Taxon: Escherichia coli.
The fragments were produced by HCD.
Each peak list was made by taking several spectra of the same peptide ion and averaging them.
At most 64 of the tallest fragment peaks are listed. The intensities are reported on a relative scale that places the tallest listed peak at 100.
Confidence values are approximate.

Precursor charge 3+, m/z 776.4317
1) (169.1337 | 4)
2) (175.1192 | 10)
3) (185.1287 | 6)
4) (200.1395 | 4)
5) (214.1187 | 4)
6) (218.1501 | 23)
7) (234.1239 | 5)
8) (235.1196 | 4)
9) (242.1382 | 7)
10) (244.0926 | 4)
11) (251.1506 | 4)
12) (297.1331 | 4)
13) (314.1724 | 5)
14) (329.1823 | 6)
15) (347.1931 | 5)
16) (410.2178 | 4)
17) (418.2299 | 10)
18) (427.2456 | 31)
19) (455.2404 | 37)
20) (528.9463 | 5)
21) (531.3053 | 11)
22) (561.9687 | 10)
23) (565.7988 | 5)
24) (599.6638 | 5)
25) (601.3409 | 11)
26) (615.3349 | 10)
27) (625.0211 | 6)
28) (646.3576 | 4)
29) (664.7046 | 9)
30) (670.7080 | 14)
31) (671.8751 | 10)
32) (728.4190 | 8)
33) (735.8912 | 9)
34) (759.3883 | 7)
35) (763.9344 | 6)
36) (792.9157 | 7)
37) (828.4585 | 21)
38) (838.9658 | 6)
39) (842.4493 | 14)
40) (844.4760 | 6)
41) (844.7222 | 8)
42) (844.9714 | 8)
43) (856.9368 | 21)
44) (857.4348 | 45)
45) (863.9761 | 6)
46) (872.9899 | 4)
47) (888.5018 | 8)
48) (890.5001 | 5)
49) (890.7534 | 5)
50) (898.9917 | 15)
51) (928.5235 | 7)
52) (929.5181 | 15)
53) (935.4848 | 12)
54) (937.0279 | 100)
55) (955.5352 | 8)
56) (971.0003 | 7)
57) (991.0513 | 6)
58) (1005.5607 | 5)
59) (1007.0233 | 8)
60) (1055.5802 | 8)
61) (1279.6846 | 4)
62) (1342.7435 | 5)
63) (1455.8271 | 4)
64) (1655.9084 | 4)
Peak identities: 218.1501 = y2, 347.1931 = y3, 418.2299 = y4, 1279.6846 = y12, 838.9658 = y16^2, 888.5018 = y17^2, 937.0279 = y18^2, 1005.5607 = y19^2, 670.7080 = y19^3, 455.2404 = b4, 735.8912 = b14^2, 792.9157 = b15^2, 842.4493 = b16^2, 898.9917 = b17^2, 955.5352 = b18^2, 991.0513 = b19^2, 1055.5802 = b20^2, 200.1395 = y2-H2O, 329.1823 = y3-H2O, 928.5235 = y18-NH3^2, 427.2456 = a4, 185.1287 = int(LA), 214.1187 = int(NV), 235.1196 = int(HP), 251.1506 = int(IH), 314.1724 = int(LAE)
Rank 1: FGIHPVAGRLPGHMNVLLAEAK (99%)
Residues whose order the peaks leave open: F1-I3, A7-L10, P11-M14, A21-K22